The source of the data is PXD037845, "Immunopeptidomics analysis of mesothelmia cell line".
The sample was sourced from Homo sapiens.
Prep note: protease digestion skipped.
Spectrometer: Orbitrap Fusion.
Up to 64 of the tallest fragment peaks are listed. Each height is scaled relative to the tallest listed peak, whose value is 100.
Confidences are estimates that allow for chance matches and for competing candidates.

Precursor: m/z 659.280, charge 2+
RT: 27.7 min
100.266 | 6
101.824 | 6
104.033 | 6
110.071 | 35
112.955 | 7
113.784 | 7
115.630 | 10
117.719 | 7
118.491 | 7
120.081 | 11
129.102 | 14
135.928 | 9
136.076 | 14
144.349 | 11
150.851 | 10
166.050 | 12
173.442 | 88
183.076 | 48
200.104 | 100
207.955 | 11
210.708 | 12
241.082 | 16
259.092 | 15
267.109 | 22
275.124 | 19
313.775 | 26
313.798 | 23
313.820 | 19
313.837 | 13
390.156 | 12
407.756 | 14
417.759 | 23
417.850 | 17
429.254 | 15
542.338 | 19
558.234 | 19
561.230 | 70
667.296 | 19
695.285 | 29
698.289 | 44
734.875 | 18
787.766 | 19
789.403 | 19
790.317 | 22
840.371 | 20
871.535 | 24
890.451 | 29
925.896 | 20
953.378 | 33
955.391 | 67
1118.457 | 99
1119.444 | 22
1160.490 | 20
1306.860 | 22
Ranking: {"AQYDAAHHEEF": "99%"}
Chemical formula: C58H76N16O20
Theoretical neutral mass: 1316.5422 Da
Matched intensity: 39%
Backbone bonds with an ion: 5 of 10
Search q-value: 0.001
Taxon: Homo sapiens
Order not shown by the fragments: A1-Q2, H8-F11
Peak annotations: b2 at 200.104; y9 at 1118.457; y4 at 561.230; y8 at 955.391; b2-NH3 at 183.076; y5 at 698.289; immonium H at 110.071; y7 at 840.371; immonium Y at 136.076; immonium F at 120.081